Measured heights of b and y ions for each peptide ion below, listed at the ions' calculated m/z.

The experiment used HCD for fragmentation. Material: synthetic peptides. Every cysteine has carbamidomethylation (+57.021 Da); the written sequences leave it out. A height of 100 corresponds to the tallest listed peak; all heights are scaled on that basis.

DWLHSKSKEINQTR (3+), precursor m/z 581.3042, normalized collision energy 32
```text
• 664.357 (100) "y11++"
• 720.900 (60) "y12++"
• 595.828 (60) "y10++"
• 302.114 (60) "b2"
• 518.268 (42) "y4"
• 631.352 (36) "y5"
• 760.395 (35) "y6"
• 175.119 (24) "y1"
• 556.280 (16) "b9++"
• 491.759 (12) "b8++"
• 488.265 (12) "y8++"
• 975.522 (12) "y8"
• 552.312 (9) "y9++"
• 404.225 (9) "y3"
• 612.822 (8) "b10++"
• 1190.649 (7) "y10"
• 1103.617 (6) "y9"
• 888.490 (5) "y7"
• 444.749 (5) "y7++"
• 276.167 (5) "y2"
• 784.397 (4) "b13++"
• 767.383 (3) "b6"
• 639.289 (3) "b5"
• 415.198 (3) "b3"
```

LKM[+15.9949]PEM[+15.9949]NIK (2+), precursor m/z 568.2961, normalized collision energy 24
```text
• 747.371 (100) "y6"
• 894.406 (73) "y7"
• 242.186 (65) "b2"
• 389.222 (40) "b3"
• 511.754 (28) "y8++"
• 447.707 (16) "y7++"
• 147.113 (7) "y1"
• 989.479 (5) "b8"
• 521.275 (4) "y4"
• 876.395 (4) "b7"
• 650.318 (3) "y5"
• 495.243 (3) "b8++"
```

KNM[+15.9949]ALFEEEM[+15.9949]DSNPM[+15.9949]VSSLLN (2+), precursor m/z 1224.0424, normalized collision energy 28
```text
• 876.450 (100) "y8"
• 957.900 (57) "b16++"
• 908.365 (57) "b15++"
• 574.302 (53) "b5"
• 246.145 (42) "y2"
• 721.370 (41) "b6"
• 850.413 (37) "b7"
• 1001.416 (26) "b17++"
• 979.455 (25) "b8"
• 1571.635 (23) "b13"
• 1108.498 (22) "b9"
• 461.218 (21) "b4"
• 533.293 (21) "y5"
• 1101.474 (20) "b19++"
• 834.848 (20) "b14++"
• 1158.016 (14) "b20++"
• 786.321 (13) "b13++"
• 133.061 (12) "y1"
• 359.229 (11) "y3"
• 1044.932 (11) "b18++"
• 1457.592 (11) "b12"
• 1370.560 (11) "b11"
• 632.361 (9) "y6"
• 390.181 (8) "b3"
• 446.261 (8) "y4"
```

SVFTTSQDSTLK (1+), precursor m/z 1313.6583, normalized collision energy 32
```text
• 448.277 (100) "y4"
• 778.394 (95) "y7"
• 563.304 (70) "y5"
• 1127.558 (64) "y10"
• 980.490 (62) "y9"
• 879.442 (60) "y8"
• 691.362 (38) "y6"
• 866.389 (32) "b8"
• 334.176 (25) "b3"
• 435.224 (17) "b4"
• 361.245 (16) "y3"
• 536.271 (15) "b5"
• 260.197 (15) "y2"
• 187.108 (13) "b2"
• 751.362 (10) "b7"
• 953.421 (10) "b9"
• 147.113 (10) "y1"
• 623.304 (9) "b6"
```

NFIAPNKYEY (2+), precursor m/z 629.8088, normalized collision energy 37
```text
• 262.119 (100) "b2"
• 375.203 (62) "b3"
• 182.081 (25) "y1"
• 813.378 (19) "y6"
• 602.282 (14) "y4"
• 407.193 (10) "y6++"
• 884.415 (9) "y7"
• 716.325 (4) "y5"
• 393.219 (3) "b7++"
• 446.240 (2) "b4"
• 311.124 (2) "y2"
• 474.187 (1) "y3"
• 997.499 (1) "y8"
• 948.494 (1) "b8"
• 539.272 (1) "b9++"
• 1077.536 (1) "b9"
• 657.336 (1) "b6"
• 442.711 (1) "y7++"
```

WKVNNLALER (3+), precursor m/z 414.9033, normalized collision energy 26
```text
• 488.283 (100) "y4"
• 417.246 (57) "y3"
• 642.336 (19) "b5"
• 304.162 (12) "y2"
• 175.119 (11) "y1"
• 528.812 (5) "y9++"
• 321.672 (3) "b5++"
• 209.126 (3) "y3++"
• 528.293 (3) "b4"
• 755.420 (2) "b6"
• 414.250 (2) "b3"
• 829.453 (2) "y7"
• 244.645 (2) "y4++"
• 378.214 (2) "b6++"
• 315.182 (2) "b2"
• 534.795 (1) "b9++"
• 715.410 (1) "y6"
• 826.457 (1) "b7"
• 470.274 (1) "b8++"
• 158.094 (1) "b2++"
• 301.187 (1) "y5++"
• 928.521 (1) "y8"
```

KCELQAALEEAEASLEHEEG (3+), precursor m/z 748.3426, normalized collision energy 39
```text
• 801.392 (100) "b7"
• 471.183 (65) "y4"
• 730.355 (61) "b6"
• 914.476 (37) "b8"
• 401.200 (30) "b7++"
• 659.318 (26) "b5"
• 600.226 (21) "y5"
• 871.379 (20) "y8"
• 1043.519 (20) "b9"
• 365.681 (20) "b6++"
• 800.342 (18) "y7"
• 713.310 (17) "y6"
• 531.260 (17) "b4"
• 330.163 (17) "b5++"
• 1071.459 (9) "y10"
• 457.742 (8) "b8++"
• 418.175 (7) "b3"
• 205.082 (7) "y2"
• 1000.422 (6) "y9"
```

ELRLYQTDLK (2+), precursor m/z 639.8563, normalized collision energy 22
```text
• 260.197 (100) "y2"
• 1019.516 (65) "b8"
• 575.335 (55) "y9++"
• 147.113 (16) "y1"
• 1132.600 (14) "b9"
• 510.261 (6) "b8++"
• 476.271 (4) "y4"
• 803.441 (3) "b6"
• 375.224 (3) "y3"
• 566.803 (3) "b9++"
• 904.489 (2) "b7"
• 675.382 (2) "b5"
• 767.393 (2) "y6"
• 604.330 (2) "y5"
• 399.235 (1) "b3"
• 880.477 (1) "y7"
• 512.319 (1) "b4"
• 518.793 (1) "y8++"
```

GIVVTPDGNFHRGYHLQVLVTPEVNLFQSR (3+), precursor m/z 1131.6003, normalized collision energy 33
```text
• 270.181 (100) "b3"
• 1089.569 (59) "y9"
• 1190.616 (37) "y10"
• 1513.755 (35) "b14"
• 171.113 (33) "b2"
• 1289.685 (27) "y11"
• 1462.252 (26) "y25++"
• 1402.769 (24) "y12"
• 946.482 (23) "b17++"
• 369.250 (19) "b4"
• 470.297 (18) "b5"
• 996.016 (16) "b18++"
• 1356.212 (14) "y23++"
• 882.452 (12) "b16++"
• 863.473 (11) "y7"
• 1501.837 (10) "y13"
• 1512.776 (10) "y26++"
• 825.910 (10) "b15++"
• 1629.896 (9) "y14"
• 1052.558 (9) "b19++"
• 175.119 (8) "y1"
• 1102.092 (5) "b20++"
• 1562.310 (5) "y27++"
• 764.405 (5) "y6"
• 537.278 (4) "y4"
• 390.210 (4) "y3"
• 545.288 (4) "y9++"
• 650.362 (4) "y5"
• 992.516 (3) "y8"
• 1742.980 (3) "y15"
• 1197.146 (2) "y20++"
• 262.151 (2) "y2"
• 595.812 (2) "y10++"
```

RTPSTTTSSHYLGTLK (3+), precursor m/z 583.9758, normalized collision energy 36
```text
• 147.113 (100) "y1"
• 528.757 (62) "b10++"
• 919.448 (60) "b9"
• 610.289 (51) "b11++"
• 694.413 (26) "y6"
• 260.197 (24) "y2"
• 644.336 (24) "b6"
• 666.831 (23) "b12++"
• 418.266 (21) "y4"
• 745.384 (19) "b7"
• 531.350 (19) "y5"
• 543.289 (18) "b5"
• 1056.507 (11) "b10"
• 832.416 (10) "b8"
• 416.240 (9) "y7++"
• 695.341 (8) "b13++"
• 258.156 (6) "b2"
```

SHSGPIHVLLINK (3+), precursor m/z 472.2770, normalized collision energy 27
```text
• 595.866 (100) "y11++"
• 358.677 (87) "b7++"
• 225.098 (74) "b2"
• 600.408 (48) "y5"
• 579.289 (43) "b6"
• 464.754 (43) "b9++"
• 408.212 (41) "b8++"
• 699.476 (39) "y6"
• 521.296 (38) "b10++"
• 261.156 (28) "y2"
• 418.771 (23) "y7++"
• 487.324 (16) "y4"
• 552.350 (16) "y10++"
• 147.113 (16) "y1"
• 374.240 (14) "y3"
• 836.535 (10) "y7"
• 577.838 (9) "b11++"
• 312.130 (9) "b3"
• 523.840 (8) "y9++"
• 716.347 (7) "b7"
• 634.859 (4) "b12++"
• 369.152 (4) "b4"
• 1041.584 (3) "b10"
• 815.416 (3) "b8"
• 928.500 (3) "b9"
• 466.204 (2) "b5"
• 949.619 (2) "y8"
• 475.313 (1) "y8++"
```

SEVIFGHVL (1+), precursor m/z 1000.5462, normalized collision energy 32
```text
• 770.383 (100) "b7"
• 316.150 (79) "b3"
• 368.229 (60) "y3"
• 869.452 (52) "b8"
• 572.319 (39) "y5"
• 425.251 (38) "y4"
• 217.082 (31) "b2"
• 429.234 (20) "b4"
• 633.324 (20) "b6"
• 685.403 (13) "y6"
• 576.303 (6) "b5"
```